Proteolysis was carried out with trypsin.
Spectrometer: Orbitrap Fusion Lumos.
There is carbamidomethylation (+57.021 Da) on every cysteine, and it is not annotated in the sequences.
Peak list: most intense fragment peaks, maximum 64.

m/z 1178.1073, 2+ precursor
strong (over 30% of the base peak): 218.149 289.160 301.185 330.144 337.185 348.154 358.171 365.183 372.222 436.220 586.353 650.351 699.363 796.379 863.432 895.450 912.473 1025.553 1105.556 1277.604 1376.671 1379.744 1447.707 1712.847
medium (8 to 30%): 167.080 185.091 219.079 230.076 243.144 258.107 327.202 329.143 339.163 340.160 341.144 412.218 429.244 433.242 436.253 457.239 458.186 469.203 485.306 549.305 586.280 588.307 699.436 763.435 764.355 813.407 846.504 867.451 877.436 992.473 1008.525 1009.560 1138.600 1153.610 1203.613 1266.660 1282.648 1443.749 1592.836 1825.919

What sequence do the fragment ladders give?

The precursor m/z of 1178.1073 at charge 2+ translates to a neutral mass of 2354.200 Da.

y series, C-terminal end first, starting from the mass of water plus a proton (19.018):
y2 218.149: +199.131 = perhaps A + K (order unknown)
y3 365.183: +147.034 = M(+15.99)
y4 436.220: +71.037 = A
y5 549.305: +113.085 = L/I
y6 650.351: +101.046 = T
y7 763.435: +113.084 = L/I
y 1443.749: +680.314 = a gap, not read here
Delta mass, final y ion to intact peptide (MH+): 911.46 = a gap, not read here

From a start of one proton (1.007), the b ions read from the N-terminal end:
b2 243.144: +242.137 = perhaps E + L/I, or K + N (order unknown)
b3 358.171: +115.027 = D
b4 457.239: +99.068 = V
b5 586.280: +129.041 = E
b6 699.363: +113.083 = L/I
b7 813.407: +114.044 = N
b8 912.473: +99.066 = V
b9 1025.553: +113.080 = L/I
b10 1153.610: +128.057 = Q
b11 1282.648: +129.038 = E

Joining the ladders at b 1282.648 and y 763.435: 310.13 = perhaps F + Y (order unknown)

Combined: <gap 242.137>DVELNVLQE<gap 310.13>LTLAM(ox)<gap 199.131>. These steps give only the mass of each gap. Mass does not tell L from I, so L stands for either.

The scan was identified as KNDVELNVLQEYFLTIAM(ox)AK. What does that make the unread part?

242.137 = KN (calculated 242.138)
310.13 = YF (calculated 310.132)
199.131 = AK (calculated 199.132)
The whole peptide comes to 2354.219 Da, against 2354.200 measured.

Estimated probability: 99%
Peak assignments:
* 218.149 = y2
* 243.144 = b2
* 301.185 = y3-CH4SO
* 327.202 = LNV internal
* 329.143 = NDV internal
* 340.160 = b3-H2O
* 341.144 = b3-NH3
* 348.154 = y3-NH3
* 358.171 = b3
* 365.183 = y3
* 372.222 = y4-CH4SO
* 429.244 = a4
* 436.220 = y4
* 457.239 = b4
* 458.186 = NDVE internal
* 485.306 = y5-CH4SO
* 549.305 = y5
* 586.280 = b5
* 586.353 = y6-CH4SO
* 650.351 = y6
* 699.363 = b6
* 699.436 = y7-CH4SO
* 763.435 = y7
* 796.379 = b7-NH3
* 813.407 = b7
* 846.504 = y8-CH4SO
* 895.450 = b8-NH3
* 912.473 = b8
* 1008.525 = b9-NH3
* 1009.560 = y9-CH4SO
* 1025.553 = b9
* 1105.556 = y19-NH3(2+)
* 1153.610 = b10
* 1266.660 = y11-CH4SO
* 1282.648 = b11
* 1379.744 = y12-CH4SO
* 1443.749 = y12